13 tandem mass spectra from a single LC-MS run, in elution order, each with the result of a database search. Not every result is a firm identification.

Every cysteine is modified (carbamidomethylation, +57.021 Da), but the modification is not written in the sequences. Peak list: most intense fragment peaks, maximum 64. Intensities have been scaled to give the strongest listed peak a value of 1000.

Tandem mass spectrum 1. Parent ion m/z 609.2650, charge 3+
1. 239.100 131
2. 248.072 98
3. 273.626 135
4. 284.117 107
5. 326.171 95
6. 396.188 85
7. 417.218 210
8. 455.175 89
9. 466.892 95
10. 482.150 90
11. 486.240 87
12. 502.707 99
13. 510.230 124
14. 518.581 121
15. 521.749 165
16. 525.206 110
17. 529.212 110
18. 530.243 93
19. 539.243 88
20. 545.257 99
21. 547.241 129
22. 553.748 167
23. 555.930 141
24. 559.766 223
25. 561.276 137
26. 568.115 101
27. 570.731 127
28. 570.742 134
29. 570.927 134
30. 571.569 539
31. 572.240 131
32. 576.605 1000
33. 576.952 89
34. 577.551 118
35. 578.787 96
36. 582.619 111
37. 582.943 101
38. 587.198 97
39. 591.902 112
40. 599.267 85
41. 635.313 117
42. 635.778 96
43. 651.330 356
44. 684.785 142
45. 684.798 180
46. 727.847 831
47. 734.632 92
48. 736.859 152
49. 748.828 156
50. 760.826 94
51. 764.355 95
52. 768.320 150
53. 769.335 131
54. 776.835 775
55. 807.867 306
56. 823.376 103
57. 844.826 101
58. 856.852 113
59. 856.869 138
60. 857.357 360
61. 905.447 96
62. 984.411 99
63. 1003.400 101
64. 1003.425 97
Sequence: LCGQNLHGQS(+79.97)PHGQGR
Confidence: very likely
PTMs: phosphorylation on S10
Molecular formula: C70H113N28O26PS
Share of listed intensity explained: 51%
Cleavages seen: 6 of 15
Protein: Protein CBFA2T2 (CBFA2T2, O43439)
Measured neutral mass: 1824.773 Da
Residues the ladder does not order: G3-L6, G8-S10, P11-H12, G13-R16
Ions assigned: 326.171 is y(6)(2+) | 417.218 is y(4) | 521.749 is y(10)-H3PO4(2+) | 539.243 is b(10)-H3PO4(2+) | 570.742 is y(10)(2+) | 571.569 is y(15)(3+) | 576.605 is parent-H3PO4(3+) | 635.313 is y(12)-H3PO4(2+) | 651.330 is y(6) | 684.798 is b(13)-H3PO4(2+) | 727.847 is y(14)-H3PO4(2+) | 748.828 is b(14)-H3PO4(2+) | 768.320 is y(14)-NH3(2+) | 776.835 is y(14)(2+) | 807.867 is y(15)-H3PO4(2+) | 823.376 is b(7) | 856.852 is y(15)(2+) | 905.447 is y(9)-H3PO4 | 1003.400 is y(9)

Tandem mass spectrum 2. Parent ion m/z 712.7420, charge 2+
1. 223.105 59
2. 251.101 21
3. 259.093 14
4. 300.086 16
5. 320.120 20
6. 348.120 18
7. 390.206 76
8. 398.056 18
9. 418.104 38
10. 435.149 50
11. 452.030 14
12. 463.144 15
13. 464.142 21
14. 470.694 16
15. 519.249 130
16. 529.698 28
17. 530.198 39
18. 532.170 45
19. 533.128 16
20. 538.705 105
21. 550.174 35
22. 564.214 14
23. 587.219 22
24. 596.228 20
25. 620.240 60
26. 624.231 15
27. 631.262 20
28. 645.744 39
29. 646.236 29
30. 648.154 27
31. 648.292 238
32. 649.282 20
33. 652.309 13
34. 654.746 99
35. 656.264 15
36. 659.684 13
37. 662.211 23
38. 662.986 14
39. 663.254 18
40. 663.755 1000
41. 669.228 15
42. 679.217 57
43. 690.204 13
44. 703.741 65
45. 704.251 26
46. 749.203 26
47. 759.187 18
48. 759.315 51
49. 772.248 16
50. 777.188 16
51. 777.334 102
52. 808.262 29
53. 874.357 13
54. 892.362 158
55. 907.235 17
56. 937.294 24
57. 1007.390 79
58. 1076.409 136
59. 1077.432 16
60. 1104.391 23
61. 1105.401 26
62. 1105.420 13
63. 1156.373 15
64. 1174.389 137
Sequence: SYS(+79.97)DDEEETNR
Confidence: near certain
PTMs: phosphorylation on S3
Molecular formula: C52H78N15O30P
Share of listed intensity explained: 80%
Cleavages seen: 8 of 10
Protein: DENN domain-containing protein 4C (DENND4C, Q5VZ89)
Measured neutral mass: 1423.469 Da
Residues the ladder does not order: T9-R11
Ions assigned: 223.105 is a(2) | 251.101 is b(2) | 259.093 is internal EE | 320.120 is b(3)-H3PO4 | 390.206 is y(3) | 398.056 is internal S(+79.97)DD | 418.104 is b(3) | 435.149 is b(4)-H3PO4 | 519.249 is y(4) | 533.128 is b(4) | 538.705 is y(9)-H3PO4(2+) | 550.174 is b(5)-H3PO4 | 620.240 is y(10)-H3PO4(2+) | 631.262 is y(5)-NH3 | 648.154 is b(5) | 648.292 is y(5) | 663.755 is parent-H3PO4(2+) | 669.228 is y(10)(2+) | 679.217 is b(6)-H3PO4 | 703.741 is parent-H2O(2+) | 749.203 is a(6) | 759.187 is b(6)-H2O | 759.315 is y(6)-H2O | 777.188 is b(6) | 777.334 is y(6) | 808.262 is b(7)-H3PO4 | 874.357 is y(7)-H2O | 892.362 is y(7) | 937.294 is b(8)-H3PO4 | 1007.390 is y(8) | 1076.409 is y(9)-H3PO4 | 1156.373 is y(9)-H2O | 1174.389 is y(9)

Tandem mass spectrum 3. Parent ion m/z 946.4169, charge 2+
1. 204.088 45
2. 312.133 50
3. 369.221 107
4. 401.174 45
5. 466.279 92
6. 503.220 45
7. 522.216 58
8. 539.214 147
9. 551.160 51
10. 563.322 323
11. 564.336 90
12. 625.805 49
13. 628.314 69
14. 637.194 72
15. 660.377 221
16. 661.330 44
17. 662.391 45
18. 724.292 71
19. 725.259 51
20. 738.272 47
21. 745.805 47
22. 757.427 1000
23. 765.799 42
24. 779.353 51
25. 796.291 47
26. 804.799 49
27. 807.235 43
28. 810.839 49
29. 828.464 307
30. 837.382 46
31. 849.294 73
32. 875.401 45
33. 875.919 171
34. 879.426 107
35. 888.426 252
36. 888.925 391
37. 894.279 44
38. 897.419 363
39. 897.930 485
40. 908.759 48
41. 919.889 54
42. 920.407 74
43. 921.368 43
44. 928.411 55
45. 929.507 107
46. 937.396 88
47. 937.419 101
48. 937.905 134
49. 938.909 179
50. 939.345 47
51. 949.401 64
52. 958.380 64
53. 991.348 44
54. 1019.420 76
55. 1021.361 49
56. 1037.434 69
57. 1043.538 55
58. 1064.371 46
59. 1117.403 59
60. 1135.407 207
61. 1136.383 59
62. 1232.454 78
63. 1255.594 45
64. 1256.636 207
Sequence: SHSGTS(+79.97)PDNTAPPPPPPR
Confidence: likely
Also possible: SHSGT(+79.97)SPDNTAPPPPPPR - long shot; S(+79.97)HSGTSPDNTAPPPPPPR - long shot; SHS(+79.97)GTSPDNTAPPPPPPR - long shot
Positional isomers that this scan does not fully resolve.
Protein: RalBP1-associated Eps domain-containing protein 1 (REPS1, Q96D71)
Measured neutral mass: 1890.819 Da
Ions assigned (best match): 312.133 is b(3) | 369.221 is y(3) | 466.279 is y(4) | 539.214 is b(6)-H3PO4 | 563.322 is y(5) | 628.314 is y(12)(2+) | 637.194 is b(6) | 660.377 is y(6) | 757.427 is y(7) | 810.839 is b(16)(2+) | 828.464 is y(8) | 849.294 is b(8) | 897.419 is parent-H3PO4(2+) | 929.507 is y(9) | 937.419 is parent-H2O(2+) | 937.905 is parent-NH3(2+) | 1037.434 is b(11)-H3PO4 | 1043.538 is y(10) | 1064.371 is b(10) | 1117.403 is b(11)-H2O | 1135.407 is b(11) | 1232.454 is b(12)

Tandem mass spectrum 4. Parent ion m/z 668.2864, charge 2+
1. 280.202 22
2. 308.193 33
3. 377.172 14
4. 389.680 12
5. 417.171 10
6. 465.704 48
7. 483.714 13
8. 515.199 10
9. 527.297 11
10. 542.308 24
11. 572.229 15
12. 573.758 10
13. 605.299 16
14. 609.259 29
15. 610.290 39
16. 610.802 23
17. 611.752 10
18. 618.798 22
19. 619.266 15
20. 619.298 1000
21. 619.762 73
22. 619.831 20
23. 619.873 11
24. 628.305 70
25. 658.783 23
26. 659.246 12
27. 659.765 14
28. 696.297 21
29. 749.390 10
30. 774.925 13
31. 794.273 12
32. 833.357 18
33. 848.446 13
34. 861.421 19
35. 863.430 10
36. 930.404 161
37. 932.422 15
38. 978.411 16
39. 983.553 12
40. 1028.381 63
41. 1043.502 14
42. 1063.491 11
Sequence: PPIPHSYS(+79.97)SDR
Confidence: toss-up
Also possible: PPIPHS(+79.97)YSSDR - long shot; PPIPHSYSS(+79.97)DR - long shot
Positional isomers that this scan does not fully resolve.
Protein: Sorbin and SH3 domain-containing protein 2 (SORBS2, O94875)
Measured neutral mass: 1334.558 Da
Ions assigned (best match): 280.202 is a(3) | 308.193 is b(3) | 377.172 is y(3) | 465.704 is y(8)-H3PO4(2+) | 542.308 is b(5) | 572.229 is b(10)-H2O(2+) | 609.259 is y(5)-H3PO4 | 619.298 is parent-H3PO4(2+) | 619.762 is y(10)(2+) | 659.765 is parent-NH3(2+) | 696.297 is y(6)-H3PO4 | 794.273 is y(6) | 833.357 is y(7)-H3PO4 | 861.421 is b(8)-H3PO4 | 930.404 is y(8)-H3PO4 | 1028.381 is y(8) | 1043.502 is y(9)-H3PO4 | 1063.491 is b(10)-H3PO4

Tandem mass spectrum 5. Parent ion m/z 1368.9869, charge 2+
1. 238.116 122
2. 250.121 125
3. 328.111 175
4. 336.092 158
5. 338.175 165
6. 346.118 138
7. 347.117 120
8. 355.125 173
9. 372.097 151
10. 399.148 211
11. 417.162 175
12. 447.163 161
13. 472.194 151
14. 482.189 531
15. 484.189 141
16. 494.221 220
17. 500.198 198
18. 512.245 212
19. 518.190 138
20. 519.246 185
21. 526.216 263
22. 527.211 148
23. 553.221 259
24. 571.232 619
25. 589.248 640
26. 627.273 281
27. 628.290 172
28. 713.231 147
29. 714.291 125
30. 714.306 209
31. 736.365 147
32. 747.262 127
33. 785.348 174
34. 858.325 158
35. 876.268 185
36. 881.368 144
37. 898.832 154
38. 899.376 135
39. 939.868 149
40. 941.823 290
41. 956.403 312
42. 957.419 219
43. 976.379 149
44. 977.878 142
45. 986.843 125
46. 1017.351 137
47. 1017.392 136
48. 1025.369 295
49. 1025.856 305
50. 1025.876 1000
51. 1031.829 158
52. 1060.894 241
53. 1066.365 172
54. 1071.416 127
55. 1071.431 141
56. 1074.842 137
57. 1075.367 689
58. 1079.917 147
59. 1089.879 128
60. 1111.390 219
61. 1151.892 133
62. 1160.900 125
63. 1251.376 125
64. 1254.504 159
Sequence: DETATAPAS(+79.97)PTTDS(+79.97)CDGNASDSSYR with an M+1 precursor
Confidence: toss-up
Also possible: DETATAPAS(+79.97)PTT(+79.97)DSCDGNASDSSYR with an M+1 precursor - long shot; DETATAPAS(+79.97)PT(+79.97)TDSCDGNASDSSYR with an M+1 precursor - long shot; DETATAPASPTT(+79.97)DS(+79.97)CDGNASDSSYR with an M+1 precursor - long shot
Positional isomers that this scan does not fully resolve.
Protein: FYVE, RhoGEF and PH domain-containing protein 4 (FGD4, Q96M96)
Measured neutral mass: 2735.959 Da (M+1 peak)
Ions assigned (best match): 328.111 is b(3)-H2O | 336.092 is internal PAS(+79.97) | 346.118 is b(3) | 399.148 is b(4)-H2O | 417.162 is b(4) | 500.198 is b(5)-H2O | 512.245 is y(4) | 571.232 is b(6)-H2O | 589.248 is b(6) | 627.273 is y(5) | 714.306 is y(6) | 785.348 is y(7) | 881.368 is y(8)-H2O | 899.376 is y(8) | 956.403 is y(9) | 1025.369 is y(19)-H3PO4(2+) | 1025.856 is y(18)(2+) | 1025.876 is y(19)-H3PO4(2+)+i | 1060.894 is y(20)-H3PO4(2+) | 1071.431 is y(10) | 1151.892 is y(21)-NH3(2+)

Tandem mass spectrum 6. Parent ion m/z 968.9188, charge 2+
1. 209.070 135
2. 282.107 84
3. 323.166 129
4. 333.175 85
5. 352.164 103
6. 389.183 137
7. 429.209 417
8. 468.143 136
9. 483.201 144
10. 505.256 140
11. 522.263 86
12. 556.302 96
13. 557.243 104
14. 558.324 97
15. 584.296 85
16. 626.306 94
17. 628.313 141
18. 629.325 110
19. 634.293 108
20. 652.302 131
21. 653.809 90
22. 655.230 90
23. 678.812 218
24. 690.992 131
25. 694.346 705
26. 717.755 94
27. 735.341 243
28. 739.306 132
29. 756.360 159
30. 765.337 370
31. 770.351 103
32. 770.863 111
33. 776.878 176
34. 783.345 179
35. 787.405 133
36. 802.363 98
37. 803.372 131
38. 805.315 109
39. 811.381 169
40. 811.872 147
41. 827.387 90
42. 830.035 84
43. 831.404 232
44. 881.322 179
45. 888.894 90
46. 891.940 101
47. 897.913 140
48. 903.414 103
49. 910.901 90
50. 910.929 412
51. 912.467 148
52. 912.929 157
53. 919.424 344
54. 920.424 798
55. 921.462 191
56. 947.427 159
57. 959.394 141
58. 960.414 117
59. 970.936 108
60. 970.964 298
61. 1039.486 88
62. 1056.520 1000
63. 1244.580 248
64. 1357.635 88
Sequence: AQTS(+79.97)PQGMPQHPPAPQGQ
Confidence: likely
Also possible: AQT(+79.97)SPQGMPQHPPAPQGQ - long shot
Positional isomers that this scan does not fully resolve.
Protein: Far upstream element-binding protein 1 (FUBP1, Q96AE4)
Measured neutral mass: 1935.823 Da
Ions assigned (best match): 429.209 is y(4) | 468.143 is b(4) | 628.313 is internal PQHPPA | 652.302 is b(7)-H3PO4 | 694.346 is y(7) | 735.341 is y(14)(2+) | 783.345 is b(8)-H3PO4 | 831.404 is y(8) | 881.322 is b(8) | 960.414 is parent-NH3(2+) | 1039.486 is y(10)-NH3 | 1056.520 is y(10) | 1244.580 is y(12)

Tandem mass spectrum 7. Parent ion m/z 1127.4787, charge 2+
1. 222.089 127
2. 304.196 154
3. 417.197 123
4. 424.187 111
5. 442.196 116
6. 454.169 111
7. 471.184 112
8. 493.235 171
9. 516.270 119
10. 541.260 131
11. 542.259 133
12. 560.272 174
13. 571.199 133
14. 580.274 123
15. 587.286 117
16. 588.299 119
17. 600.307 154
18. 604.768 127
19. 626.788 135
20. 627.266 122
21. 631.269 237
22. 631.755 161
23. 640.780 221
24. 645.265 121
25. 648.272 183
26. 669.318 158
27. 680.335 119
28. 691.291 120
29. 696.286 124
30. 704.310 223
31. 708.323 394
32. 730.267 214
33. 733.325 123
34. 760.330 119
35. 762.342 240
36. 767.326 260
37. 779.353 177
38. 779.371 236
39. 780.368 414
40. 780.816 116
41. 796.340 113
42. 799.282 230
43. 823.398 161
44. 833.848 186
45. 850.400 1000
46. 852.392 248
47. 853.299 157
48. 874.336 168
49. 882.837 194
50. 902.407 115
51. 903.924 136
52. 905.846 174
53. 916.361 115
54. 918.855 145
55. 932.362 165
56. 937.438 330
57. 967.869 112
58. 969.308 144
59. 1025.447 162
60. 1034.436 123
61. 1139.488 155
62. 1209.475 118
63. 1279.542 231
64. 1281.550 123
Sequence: KGGSYSQAASSNSAQGSDVS(+79.97)LTA with an M+1 precursor
Confidence: toss-up
Also possible: KGGSYSQAASSN(+0.98)SAQGSDVSLT(+79.97)A - long shot; KGGSYSQAASSNS(+79.97)AQGSDVSLTA with an M+1 precursor - long shot
Measured neutral mass: 2252.943 Da (M+1 peak)
Ions assigned (best match): 471.184 is y(4) | 493.235 is b(5) | 580.274 is b(6) | 604.768 is b(13)-NH3(2+) | 680.335 is a(7) | 704.310 is b(15)-NH3(2+) | 708.323 is b(7) | 762.342 is b(8)-NH3 | 779.371 is b(8) | 780.368 is b(8)+i | 833.848 is b(18)-NH3(2+) | 850.400 is b(9) | 937.438 is b(10) | 1279.542 is b(14)-NH3

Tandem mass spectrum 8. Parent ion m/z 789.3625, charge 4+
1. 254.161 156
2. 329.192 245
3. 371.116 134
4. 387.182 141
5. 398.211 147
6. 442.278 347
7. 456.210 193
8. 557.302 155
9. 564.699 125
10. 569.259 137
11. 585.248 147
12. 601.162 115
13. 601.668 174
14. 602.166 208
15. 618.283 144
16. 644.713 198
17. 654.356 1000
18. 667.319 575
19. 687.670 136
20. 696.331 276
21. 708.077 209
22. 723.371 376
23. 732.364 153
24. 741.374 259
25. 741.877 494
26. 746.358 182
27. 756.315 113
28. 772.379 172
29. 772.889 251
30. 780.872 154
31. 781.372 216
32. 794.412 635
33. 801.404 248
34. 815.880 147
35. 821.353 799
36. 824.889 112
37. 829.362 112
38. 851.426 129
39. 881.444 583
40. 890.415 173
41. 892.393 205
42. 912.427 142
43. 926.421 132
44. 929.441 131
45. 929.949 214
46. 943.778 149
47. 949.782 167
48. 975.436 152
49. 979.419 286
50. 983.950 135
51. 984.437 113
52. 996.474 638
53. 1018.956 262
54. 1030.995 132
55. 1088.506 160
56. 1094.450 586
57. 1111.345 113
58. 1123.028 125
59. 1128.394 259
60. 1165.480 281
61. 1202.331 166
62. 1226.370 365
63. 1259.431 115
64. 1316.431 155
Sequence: PIPEAEEAQRPEPVGTSSNADSAS(+79.97)PDLGPR
Confidence: very likely
PTMs: phosphorylation on S24
Molecular formula: C128H205N38O53P
Share of listed intensity explained: 48%
Cleavages seen: 11 of 29
Protein: Epidermal growth factor receptor kinase substrate 8-like protein 1 (EPS8L1, Q8TE68)
Measured neutral mass: 3153.421 Da
Residues the ladder does not order: P1-V14, G15-T16, S17-N19, G28-R30
Ions assigned: 254.161 is y(2)-H2O | 329.192 is y(3) | 442.278 is y(4) | 557.302 is y(5) | 654.356 is y(6) | 723.371 is y(7)-H3PO4 | 772.379 is b(14)(2+) | 794.412 is y(8)-H3PO4 | 821.353 is y(7) | 851.426 is b(16)(2+) | 881.444 is y(9)-H3PO4 | 892.393 is y(8) | 929.441 is b(18)-H2O(2+) | 929.949 is b(18)-NH3(2+) | 979.419 is y(9) | 996.474 is y(10)-H3PO4 | 1030.995 is b(20)(2+) | 1088.506 is b(21)(2+) | 1094.450 is y(10) | 1123.028 is b(22)-H2O(2+) | 1165.480 is y(11)

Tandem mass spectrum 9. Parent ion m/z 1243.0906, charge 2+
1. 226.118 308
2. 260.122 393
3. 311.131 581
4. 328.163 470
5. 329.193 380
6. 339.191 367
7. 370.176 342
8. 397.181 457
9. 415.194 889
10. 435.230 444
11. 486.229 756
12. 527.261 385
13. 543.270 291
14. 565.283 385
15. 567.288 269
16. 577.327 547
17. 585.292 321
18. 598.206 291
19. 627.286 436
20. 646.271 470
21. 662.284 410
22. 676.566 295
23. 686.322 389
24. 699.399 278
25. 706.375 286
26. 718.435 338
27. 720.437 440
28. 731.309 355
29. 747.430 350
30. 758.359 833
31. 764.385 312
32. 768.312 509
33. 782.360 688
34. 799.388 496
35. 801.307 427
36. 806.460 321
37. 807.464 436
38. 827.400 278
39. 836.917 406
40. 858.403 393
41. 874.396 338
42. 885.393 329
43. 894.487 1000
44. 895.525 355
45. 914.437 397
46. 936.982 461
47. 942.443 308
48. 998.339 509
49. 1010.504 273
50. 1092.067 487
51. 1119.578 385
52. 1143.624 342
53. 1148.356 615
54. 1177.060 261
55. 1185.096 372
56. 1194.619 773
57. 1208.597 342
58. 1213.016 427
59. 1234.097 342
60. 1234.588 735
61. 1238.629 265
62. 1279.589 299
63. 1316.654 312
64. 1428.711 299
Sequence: S(+79.97)TAQQELDGKPASPTPVIVASHTA
Confidence: toss-up
Also possible: STAQQELDGKPAS(+79.97)PTPVIVASHTA - long shot
Positional isomers that this scan does not fully resolve.
Measured neutral mass: 2484.167 Da
Ions assigned (best match): 328.163 is y(3) | 370.176 is b(4)-H3PO4 | 397.181 is y(4)-H2O | 415.194 is y(4) | 486.229 is y(5) | 567.288 is y(6)-H2O | 585.292 is y(6) | 885.393 is b(17)-H2O(2+) | 894.487 is y(9) | 936.982 is y(19)-NH3(2+) | 942.443 is b(18)-NH3(2+) | 1208.597 is b(12)-H3PO4 | 1234.097 is parent-H2O(2+) | 1234.588 is parent-NH3(2+)

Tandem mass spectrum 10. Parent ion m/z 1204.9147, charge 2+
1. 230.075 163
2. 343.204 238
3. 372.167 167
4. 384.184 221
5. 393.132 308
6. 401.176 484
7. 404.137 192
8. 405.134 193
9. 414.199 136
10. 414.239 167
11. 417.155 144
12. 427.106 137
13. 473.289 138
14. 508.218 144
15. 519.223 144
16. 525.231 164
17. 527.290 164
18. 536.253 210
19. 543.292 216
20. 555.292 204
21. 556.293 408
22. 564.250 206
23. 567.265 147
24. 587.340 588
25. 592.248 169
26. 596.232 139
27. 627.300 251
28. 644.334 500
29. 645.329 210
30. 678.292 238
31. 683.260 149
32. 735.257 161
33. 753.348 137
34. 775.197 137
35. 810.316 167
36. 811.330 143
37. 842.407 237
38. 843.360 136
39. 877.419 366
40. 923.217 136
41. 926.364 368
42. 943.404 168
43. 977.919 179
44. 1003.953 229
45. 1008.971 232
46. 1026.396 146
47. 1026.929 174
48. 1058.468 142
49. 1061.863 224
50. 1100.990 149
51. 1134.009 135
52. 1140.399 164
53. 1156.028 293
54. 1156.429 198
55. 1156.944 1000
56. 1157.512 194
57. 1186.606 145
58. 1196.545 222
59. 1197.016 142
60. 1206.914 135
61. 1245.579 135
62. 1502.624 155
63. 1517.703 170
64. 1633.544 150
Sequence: VWDYNYDDES(+79.97)DS(+79.97)DTEAAPR with an M+1 precursor
Confidence: likely
Also possible: VWDYNY(+79.97)DDESDS(+79.97)DTEAAPR with an M+1 precursor - long shot
Positional isomers that this scan does not fully resolve.
Protein: Interferon alpha/beta receptor 2 (IFNAR2, P48551)
Measured neutral mass: 2407.815 Da (M+1 peak)
Ions assigned (best match): 343.204 is y(3) | 401.176 is b(3) | 414.239 is y(4) | 536.253 is a(4) | 543.292 is y(5) | 564.250 is b(4) | 627.300 is y(6)-NH3 | 644.334 is y(6) | 678.292 is b(5) | 735.257 is y(13)-H3PO4(2+) | 926.364 is y(8) | 943.404 is y(9)-H3PO4 | 1061.863 is y(17)(2+)

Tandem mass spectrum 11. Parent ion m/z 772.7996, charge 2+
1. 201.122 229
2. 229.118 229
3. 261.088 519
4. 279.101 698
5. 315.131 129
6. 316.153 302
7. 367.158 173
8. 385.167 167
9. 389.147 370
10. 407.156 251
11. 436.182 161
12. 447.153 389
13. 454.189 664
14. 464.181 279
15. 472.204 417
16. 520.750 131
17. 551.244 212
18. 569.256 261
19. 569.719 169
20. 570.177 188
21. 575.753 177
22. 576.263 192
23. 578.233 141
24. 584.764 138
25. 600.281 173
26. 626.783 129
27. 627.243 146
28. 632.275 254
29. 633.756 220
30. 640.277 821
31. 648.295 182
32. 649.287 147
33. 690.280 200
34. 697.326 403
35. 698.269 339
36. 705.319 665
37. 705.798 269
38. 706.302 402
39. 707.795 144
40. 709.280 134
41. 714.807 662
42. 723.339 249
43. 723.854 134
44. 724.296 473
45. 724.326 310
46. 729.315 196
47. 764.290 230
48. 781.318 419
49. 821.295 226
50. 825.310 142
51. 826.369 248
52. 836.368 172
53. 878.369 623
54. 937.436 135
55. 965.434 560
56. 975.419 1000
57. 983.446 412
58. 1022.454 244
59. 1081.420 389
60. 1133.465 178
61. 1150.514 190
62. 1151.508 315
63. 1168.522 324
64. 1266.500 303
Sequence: DLSSS(+79.97)PPGPYGQEM
Confidence: toss-up
Also possible: DLSS(+79.97)SPPGPYGQEM - long shot; DLS(+79.97)SSPPGPYGQEM - long shot
Positional isomers that this scan does not fully resolve.
Protein: 5'-AMP-activated protein kinase subunit beta-2 (PRKAB2, O43741)
Measured neutral mass: 1543.585 Da
Ions assigned (best match): 201.122 is a(2) | 229.118 is b(2) | 261.088 is y(2)-H2O | 279.101 is y(2) | 315.131 is internal GQE | 316.153 is b(3) | 385.167 is b(4)-H2O | 389.147 is y(3)-H2O | 407.156 is y(3) | 447.153 is y(4)-NH3 | 464.181 is y(4) | 472.204 is b(5)-H3PO4 | 569.256 is b(6)-H3PO4 | 570.177 is b(5) | 627.243 is y(5) | 723.339 is b(8)-H3PO4 | 724.296 is y(6) | 764.290 is b(7) | 781.318 is y(7) | 821.295 is b(8) | 878.369 is y(8) | 975.419 is y(9) | 983.446 is b(10)-H3PO4 | 1081.420 is b(10) | 1168.522 is b(12)-H3PO4 | 1266.500 is b(12)

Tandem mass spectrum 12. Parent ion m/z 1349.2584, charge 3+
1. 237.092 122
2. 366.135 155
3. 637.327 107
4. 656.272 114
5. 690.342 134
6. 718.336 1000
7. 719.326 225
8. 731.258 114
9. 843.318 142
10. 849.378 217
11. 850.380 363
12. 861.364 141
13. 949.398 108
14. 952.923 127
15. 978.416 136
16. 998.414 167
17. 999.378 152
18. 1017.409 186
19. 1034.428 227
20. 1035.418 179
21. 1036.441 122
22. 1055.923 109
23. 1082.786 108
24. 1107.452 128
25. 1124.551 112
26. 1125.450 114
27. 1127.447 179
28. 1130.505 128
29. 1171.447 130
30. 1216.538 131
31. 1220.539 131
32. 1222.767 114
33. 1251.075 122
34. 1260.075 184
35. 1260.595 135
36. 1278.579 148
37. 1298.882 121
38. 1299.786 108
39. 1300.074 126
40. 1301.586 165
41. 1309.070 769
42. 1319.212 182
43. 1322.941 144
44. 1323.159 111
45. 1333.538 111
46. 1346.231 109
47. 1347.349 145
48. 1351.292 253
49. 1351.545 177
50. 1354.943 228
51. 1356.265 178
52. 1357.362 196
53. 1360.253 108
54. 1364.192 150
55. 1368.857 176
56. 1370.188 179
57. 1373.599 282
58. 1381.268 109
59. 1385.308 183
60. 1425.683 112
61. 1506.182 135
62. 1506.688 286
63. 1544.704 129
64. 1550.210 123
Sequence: NQMGDSNISSPGLQPSTQLSN(+0.98)LGS(+79.97)TETLEEMPSGSQDK
Confidence: likely
Also possible: NQMGDSNISSPGLQPSTQ(+0.98)LSNLGS(+79.97)TETLEEMPSGSQDK - long shot
Protein: mRNA-decapping enzyme 1A (DCP1A, Q9NPI6)
Measured neutral mass: 4044.753 Da
Ions assigned (best match): 718.336 is y(7) | 843.318 is b(8)-NH3 | 849.378 is y(8) | 978.416 is y(9) | 1017.409 is b(10)-NH3 | 1034.428 is b(10) | 1107.452 is y(10) | 1171.447 is b(12)-NH3 | 1220.539 is y(11) | 1260.075 is y(24)-H3PO4(2+) | 1300.074 is y(24)-H2O(2+) | 1301.586 is b(13) | 1309.070 is y(24)(2+) | 1506.688 is y(28)(2+) | 1544.704 is y(30)-H3PO4(2+) | 1550.210 is y(29)(2+)

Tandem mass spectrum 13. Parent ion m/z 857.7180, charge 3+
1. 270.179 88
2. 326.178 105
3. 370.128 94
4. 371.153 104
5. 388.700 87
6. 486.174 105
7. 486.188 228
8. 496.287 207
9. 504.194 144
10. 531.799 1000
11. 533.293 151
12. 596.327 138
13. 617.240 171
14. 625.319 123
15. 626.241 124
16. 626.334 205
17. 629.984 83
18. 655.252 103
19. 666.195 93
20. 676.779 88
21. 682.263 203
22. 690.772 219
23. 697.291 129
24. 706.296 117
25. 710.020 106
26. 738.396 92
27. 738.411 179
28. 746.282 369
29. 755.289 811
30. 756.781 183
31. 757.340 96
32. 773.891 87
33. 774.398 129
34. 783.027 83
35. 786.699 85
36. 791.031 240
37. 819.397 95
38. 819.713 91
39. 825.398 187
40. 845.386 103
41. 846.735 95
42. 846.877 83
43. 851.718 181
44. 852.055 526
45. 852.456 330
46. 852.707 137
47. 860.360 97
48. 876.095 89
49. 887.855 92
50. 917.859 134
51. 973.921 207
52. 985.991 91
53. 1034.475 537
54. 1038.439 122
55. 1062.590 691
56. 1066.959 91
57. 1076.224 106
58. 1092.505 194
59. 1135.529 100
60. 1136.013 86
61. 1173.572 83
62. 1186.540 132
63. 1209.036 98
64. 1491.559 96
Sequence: EATSDPSRT(+79.97)PEEEPLNLEGLVAH
Confidence: likely
Also possible: EATSDPS(+79.97)RTPEEEPLNLEGLVAH - long shot
Positional isomers that this scan does not fully resolve.
Protein: Tensin-1 (TNS1, Q9HBL0)
Measured neutral mass: 2570.132 Da
Ions assigned (best match): 270.179 is internal GLV | 326.178 is y(3) | 371.153 is b(4)-H2O | 486.188 is b(5)-H2O | 496.287 is y(5) | 504.194 is b(5) | 531.799 is y(10)(2+) | 596.327 is y(11)(2+) | 617.240 is b(11)-H2O(2+) | 625.319 is y(6) | 626.241 is b(11)(2+) | 682.263 is b(12)-NH3(2+) | 690.772 is b(12)(2+) | 706.296 is b(13)-H3PO4(2+) | 738.411 is y(7) | 746.282 is b(13)-H2O(2+) | 755.289 is b(13)(2+) | 773.891 is y(14)(2+) | 774.398 is y(14)(2+)+i | 791.031 is y(21)(3+) | 851.718 is parent-H2O(3+) | 852.055 is parent-NH3(3+) | 852.456 is y(8) | 860.360 is b(15)(2+) | 973.921 is b(17)(2+) | 1034.475 is y(18)(2+) | 1038.439 is b(18)(2+) | 1062.590 is y(10) | 1066.959 is b(19)(2+) | 1135.529 is y(20)(2+) | 1491.559 is b(13)-H2O

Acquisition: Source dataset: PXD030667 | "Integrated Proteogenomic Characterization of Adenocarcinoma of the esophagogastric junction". Sample source (organism): Homo sapiens. For digestion, trypsin was used. Analysis was carried out on autoflex.